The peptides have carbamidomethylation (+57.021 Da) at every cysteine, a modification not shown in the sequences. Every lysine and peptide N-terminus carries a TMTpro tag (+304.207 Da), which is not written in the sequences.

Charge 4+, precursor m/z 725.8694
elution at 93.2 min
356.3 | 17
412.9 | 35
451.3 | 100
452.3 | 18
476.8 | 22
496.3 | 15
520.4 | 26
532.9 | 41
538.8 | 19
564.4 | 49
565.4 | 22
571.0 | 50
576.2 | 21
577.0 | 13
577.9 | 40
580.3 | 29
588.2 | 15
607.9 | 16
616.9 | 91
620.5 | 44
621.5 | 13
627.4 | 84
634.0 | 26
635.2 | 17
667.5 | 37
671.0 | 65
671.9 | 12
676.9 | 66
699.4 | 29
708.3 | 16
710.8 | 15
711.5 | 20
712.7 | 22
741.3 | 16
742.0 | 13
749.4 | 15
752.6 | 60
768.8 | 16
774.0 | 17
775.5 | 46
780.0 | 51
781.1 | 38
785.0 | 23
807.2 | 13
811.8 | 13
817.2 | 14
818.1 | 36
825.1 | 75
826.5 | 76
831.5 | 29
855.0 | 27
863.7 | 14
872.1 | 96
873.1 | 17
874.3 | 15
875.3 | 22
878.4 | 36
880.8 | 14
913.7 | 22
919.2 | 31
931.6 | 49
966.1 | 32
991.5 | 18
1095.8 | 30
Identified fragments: 451.3: y1 +K; 564.4: y2 +L; 711.5: y3 +M(ox); 356.3: y3^2; 412.9: y4^2 +L; 476.8: y5^2 +Q; 520.4: y6^2 +S; 571.0: y7^2 +T; 671.0: y9^2 +TV; 752.6: y10^2 +Y; 818.1: y11^2 +M; 875.3: y12^2 +D; 919.2: y13^2 +S; 749.4: b4; 878.4: b5 +E; 699.4: b9^2; 831.5: b11^2 +YT; 880.8: b12^2 +V; 931.6: b13^2 +T; 1095.8: b16^2 +SQL; 872.1: b12-18^2; 966.1: b14-18^2; 620.5: b3 or y8^2; 452.3: y1+i; 565.4: y2+i
Top hit: SEVEEWSDMYTVTSQLM(ox)LK [99%]
Mods: oxidation on M17
Calculated mass: 2899.4480 Da
Intensity explained: 46%
Bonds covered: 15 of 18
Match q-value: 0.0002
Protein match: Cell adhesion molecule 1 (CADM1, Q9BY67)
Location: 190-208
Order taken from the database: S1-E4

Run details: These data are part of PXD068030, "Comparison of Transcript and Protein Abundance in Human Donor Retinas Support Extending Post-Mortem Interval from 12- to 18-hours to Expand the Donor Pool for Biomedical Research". Sample from Homo sapiens. Sample details: material: retina (macular punch inferior to fovea); mixed in multiplex: post-mortem interval 12 h and 18 h, 7 donors; fraction: high pH fraction 27% acetonitrile. Digested with trypsin. The fragmentation method was CID, and the measurements were made on Orbitrap Eclipse. Low-resolution MS/MS; allow 0.5 m/z on fragment masses.